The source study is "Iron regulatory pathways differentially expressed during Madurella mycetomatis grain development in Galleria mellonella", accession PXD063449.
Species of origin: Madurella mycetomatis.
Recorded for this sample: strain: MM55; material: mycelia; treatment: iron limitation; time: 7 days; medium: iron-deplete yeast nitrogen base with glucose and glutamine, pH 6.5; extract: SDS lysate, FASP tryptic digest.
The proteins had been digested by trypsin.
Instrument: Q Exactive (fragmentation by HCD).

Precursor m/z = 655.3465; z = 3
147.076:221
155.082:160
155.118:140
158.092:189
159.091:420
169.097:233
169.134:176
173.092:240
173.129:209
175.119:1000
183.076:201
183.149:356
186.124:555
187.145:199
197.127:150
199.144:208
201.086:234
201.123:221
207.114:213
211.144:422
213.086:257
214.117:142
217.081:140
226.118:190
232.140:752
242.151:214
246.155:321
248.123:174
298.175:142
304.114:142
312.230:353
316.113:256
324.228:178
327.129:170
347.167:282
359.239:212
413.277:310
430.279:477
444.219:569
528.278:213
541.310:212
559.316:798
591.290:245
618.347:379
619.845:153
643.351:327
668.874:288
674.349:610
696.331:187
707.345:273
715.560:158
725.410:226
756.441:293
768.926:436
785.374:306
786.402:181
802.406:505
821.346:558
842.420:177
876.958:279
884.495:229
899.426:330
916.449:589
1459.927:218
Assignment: FNKPLSFTLNQDEAIAR
Confidence: firm, 99%
Modified residues: none
Elemental formula: C88H138N24O27
Calculated monoisotopic mass: 1963.0163 Da
Matched intensity: 31%
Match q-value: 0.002
Protein match: Heat shock protein hsp88 (MMYC01_200975, A0A175WGF5)
Organism: Madurella mycetomatis
Observed mass: 1963.018 Da
Peptide ends: one end was not made by the enzyme
Ion assignments: 158.092 [y1-NH3+], 175.119 [y1+], 246.155 [y2+], 298.175 [internal-PLS], 316.113 [internal-DEA], 359.239 [y3+], 430.279 [y4+], 541.310 [y5-H2O+], 559.316 [y5+], 674.349 [y6+], 785.374 [y7-NH3+], 802.406 [y7+], 899.426 [y8-NH3+], 916.449 [y8+]